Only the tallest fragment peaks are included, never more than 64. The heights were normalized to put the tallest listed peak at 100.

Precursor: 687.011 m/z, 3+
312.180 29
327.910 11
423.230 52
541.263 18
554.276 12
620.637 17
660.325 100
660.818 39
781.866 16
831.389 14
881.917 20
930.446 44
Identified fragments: 423.230: y6++; 541.263: b10-H2O++; 554.276: y8++; 660.325: y10++; 781.866: y12++; 831.389: y13++; 881.917: y14++; 930.446: y15++
Suggested sequence: AKPTVQDPDFDKREEQR
ID confidence: 0.90
Mods: none
Theoretical neutral mass: 2058.0130 Da
Bond coverage: 7 of 16
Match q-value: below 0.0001
Source protein: Uncharacterized protein (CCNA_00375, A0A0H3C6P2)
Organism: Caulobacter vibrioides
Precursor neutral mass: 2058.011 Da

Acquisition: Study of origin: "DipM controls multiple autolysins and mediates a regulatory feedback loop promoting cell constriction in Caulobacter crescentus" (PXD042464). Organism of origin: Caulobacter vibrioides. Experimental condition: strain: NA1000 derivative; material: cells; extract: anti-FLAG co-immunoprecipitation after formaldehyde crosslinking. The sample was digested using trypsin. The spectra come from Q Exactive Plus, and fragmentation was by HCD.